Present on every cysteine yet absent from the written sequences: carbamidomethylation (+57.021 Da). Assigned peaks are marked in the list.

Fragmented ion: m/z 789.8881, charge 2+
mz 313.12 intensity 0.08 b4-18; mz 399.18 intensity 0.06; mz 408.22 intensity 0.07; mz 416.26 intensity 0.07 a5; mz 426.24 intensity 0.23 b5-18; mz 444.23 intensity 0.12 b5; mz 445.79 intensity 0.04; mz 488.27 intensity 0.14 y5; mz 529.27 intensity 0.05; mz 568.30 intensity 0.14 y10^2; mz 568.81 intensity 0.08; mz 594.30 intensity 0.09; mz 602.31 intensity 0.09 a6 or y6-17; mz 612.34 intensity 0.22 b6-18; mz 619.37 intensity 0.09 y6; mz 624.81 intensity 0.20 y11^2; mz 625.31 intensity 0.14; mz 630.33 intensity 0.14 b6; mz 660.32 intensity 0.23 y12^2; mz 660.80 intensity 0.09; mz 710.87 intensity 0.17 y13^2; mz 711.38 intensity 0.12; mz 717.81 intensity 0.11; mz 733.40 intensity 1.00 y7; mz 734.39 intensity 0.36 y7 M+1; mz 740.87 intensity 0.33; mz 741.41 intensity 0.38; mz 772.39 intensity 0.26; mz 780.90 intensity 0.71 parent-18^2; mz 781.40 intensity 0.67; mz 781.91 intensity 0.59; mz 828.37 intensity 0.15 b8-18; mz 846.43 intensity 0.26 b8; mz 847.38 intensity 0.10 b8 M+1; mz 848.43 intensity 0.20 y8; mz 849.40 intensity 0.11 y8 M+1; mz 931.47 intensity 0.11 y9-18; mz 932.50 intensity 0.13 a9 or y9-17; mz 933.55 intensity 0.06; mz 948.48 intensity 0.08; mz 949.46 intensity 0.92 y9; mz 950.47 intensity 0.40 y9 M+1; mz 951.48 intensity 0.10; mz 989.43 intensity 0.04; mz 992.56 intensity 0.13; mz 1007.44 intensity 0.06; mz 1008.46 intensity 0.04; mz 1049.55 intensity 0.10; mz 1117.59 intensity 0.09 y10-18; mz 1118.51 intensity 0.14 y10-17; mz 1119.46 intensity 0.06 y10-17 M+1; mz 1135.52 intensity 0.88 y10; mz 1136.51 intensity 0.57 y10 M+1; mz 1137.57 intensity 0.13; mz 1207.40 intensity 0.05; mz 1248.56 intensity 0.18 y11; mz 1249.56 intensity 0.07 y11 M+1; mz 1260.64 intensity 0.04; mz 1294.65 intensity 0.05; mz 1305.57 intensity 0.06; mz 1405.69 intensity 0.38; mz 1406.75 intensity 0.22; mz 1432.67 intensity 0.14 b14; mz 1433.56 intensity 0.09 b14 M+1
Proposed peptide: TGTALWTDNMGRGAK (99%)
Modifications: none; Chemical formula: C66H107N21O22S; Calculated mass: 1577.7620 Da; Precursor error: -0.2 ppm; Intensity explained: 65%; Source protein: TetH (tetH, A4ZV25); Species: Acidithiobacillus caldus; Observed mass: 1577.762 Da; Order taken from the database: T1-G2, G11-A14

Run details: The sample was taken from Acidithiobacillus caldus. The sample: material: planktonic cells. The sample was digested using trypsin. The instrument was LTQ Orbitrap Elite. MS2 resolution: low (0.5 m/z tolerance).